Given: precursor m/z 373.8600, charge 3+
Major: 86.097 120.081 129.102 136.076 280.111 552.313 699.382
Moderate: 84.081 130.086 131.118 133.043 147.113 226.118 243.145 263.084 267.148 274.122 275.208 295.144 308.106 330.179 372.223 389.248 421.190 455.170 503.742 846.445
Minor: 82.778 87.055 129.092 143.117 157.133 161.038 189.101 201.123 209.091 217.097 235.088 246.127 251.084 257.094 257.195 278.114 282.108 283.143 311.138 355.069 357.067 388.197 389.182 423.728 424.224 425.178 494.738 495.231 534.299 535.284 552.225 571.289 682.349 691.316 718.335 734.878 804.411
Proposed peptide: LC[+57.0215]FFYNKK
Probability correct: 0.99
Modified residues: carbamidomethylation on C2
Intensity explained: 83%
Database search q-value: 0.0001
Protein: Afamin (AFM, P43652)
Residues the ladder does not order: none
Peaks accounted for: 84.081 -> immonium K-NH3 | 86.097 -> immonium L/I | 87.055 -> immonium N | 120.081 -> immonium F | 129.102 -> y1-H2O | 130.086 -> y1-NH3 | 133.043 -> immonium C(cam) | 136.076 -> immonium Y | 147.113 -> y1 | 243.145 -> internal NK | 246.127 -> a2 | 257.195 -> y2-H2O | 267.148 -> internal FF-CO | 274.122 -> b2 | 275.208 -> y2 | 278.114 -> internal YN | 280.111 -> internal C[+57.0215]F-CO | 283.143 -> internal FY-CO | 295.144 -> internal FF | 308.106 -> internal C[+57.0215]F | 311.138 -> internal FY | 372.223 -> y3-NH3 | 389.248 -> y3 | 421.190 -> b3 | 423.728 -> y6^2 | 495.231 -> y7-NH3^2 | 503.742 -> y7^2 | 534.299 -> y4-H2O | 535.284 -> y4-NH3 | 552.313 -> y4 | 682.349 -> y5-NH3 | 699.382 -> y5 | 846.445 -> y6

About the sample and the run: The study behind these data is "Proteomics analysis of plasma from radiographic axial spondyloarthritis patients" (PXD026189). organism=Homo sapiens. Conditions of this sample: material: depleted plasma; time: baseline; treatment: none (pre-treatment); clinical group: axial spondyloarthritis, responder. Protease for the digest: trypsin. Measurements were performed with Q Exactive HF as the instrument.